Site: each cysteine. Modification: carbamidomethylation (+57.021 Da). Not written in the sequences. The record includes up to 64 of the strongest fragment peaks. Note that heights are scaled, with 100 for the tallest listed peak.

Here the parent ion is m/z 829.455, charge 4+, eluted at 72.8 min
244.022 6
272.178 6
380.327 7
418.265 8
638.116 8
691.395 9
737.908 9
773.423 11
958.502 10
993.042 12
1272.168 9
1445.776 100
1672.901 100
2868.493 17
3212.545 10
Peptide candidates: {"VRGYRIELSEIEVQLAQLSEVQDAAVTAVK": "60%"}
Precursor neutral mass: 3313.791 Da
Assigned peaks: 418.265 [y4]; 993.042 [b17++]; 1445.776 [b12]; 1672.901 [b14]

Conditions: Proteomics-type runs of Bacillus samples. Experimental condition: organism: Bacillus sp. The digesting enzyme was trypsin.